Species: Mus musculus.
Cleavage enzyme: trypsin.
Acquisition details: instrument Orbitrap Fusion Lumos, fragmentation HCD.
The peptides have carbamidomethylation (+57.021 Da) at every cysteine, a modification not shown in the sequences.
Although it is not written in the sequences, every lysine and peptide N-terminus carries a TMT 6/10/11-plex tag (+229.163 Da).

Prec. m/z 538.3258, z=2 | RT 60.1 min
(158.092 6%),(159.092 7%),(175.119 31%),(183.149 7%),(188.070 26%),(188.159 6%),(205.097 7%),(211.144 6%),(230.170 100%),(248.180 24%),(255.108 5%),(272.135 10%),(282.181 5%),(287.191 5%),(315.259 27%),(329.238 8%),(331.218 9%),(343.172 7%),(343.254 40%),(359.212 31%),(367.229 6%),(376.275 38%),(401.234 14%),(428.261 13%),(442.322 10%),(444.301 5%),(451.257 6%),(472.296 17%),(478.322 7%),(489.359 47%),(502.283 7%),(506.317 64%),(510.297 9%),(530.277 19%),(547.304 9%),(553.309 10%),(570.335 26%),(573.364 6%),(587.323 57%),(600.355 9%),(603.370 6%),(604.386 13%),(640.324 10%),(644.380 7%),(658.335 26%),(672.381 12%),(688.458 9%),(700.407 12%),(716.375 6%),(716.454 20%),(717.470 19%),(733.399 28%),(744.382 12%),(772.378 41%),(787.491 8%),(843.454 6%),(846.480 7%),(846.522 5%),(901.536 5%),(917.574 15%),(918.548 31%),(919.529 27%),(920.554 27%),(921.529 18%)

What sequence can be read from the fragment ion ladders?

Precursor neutral mass is 1074.637 Da (m/z 538.3258, charge state 2+).

Reading from the C-terminal end, the y series starts at water plus a proton (19.018):
y1 175.119: +156.101 = R
y? 570.335: +395.216 = a stretch that the mass alone does not identify
y? 733.399: +163.064 = Y
Last y ion to MH+: 342.25 = L/I with the terminal +229.16

The b-ion series, read from the N-terminus, with a start of 1.007 (one proton):
b1 343.254: +342.247 = L/I with the terminal +229.16
b2 506.317: +163.063 = Y
b3 603.370: +97.053 = P
b4 716.454: +113.084 = L/I
b5 787.491: +71.037 = A
b6 901.536: +114.045 = N
From: last b ion; to: whole peptide (MH+ - H2O); difference: 156.10 = R

The spectrum is assigned to LYPIANR, calculated mass 1074.639 Da. Telling L from I takes more than these masses.

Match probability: 99%
Peak annotations:
y1 175.12
y5 570.34
y6 733.40
b1 343.25
b2 506.32
b3 603.37
b4 716.45
b5 787.49
b6 901.54
y1-NH3 158.09
y2-NH3 272.14
y3-NH3 343.17
y5-NH3 553.31
y6-NH3 716.38
a1 315.26
a2 478.32
a4 688.46
internal PIA 282.18
whole tag 230.17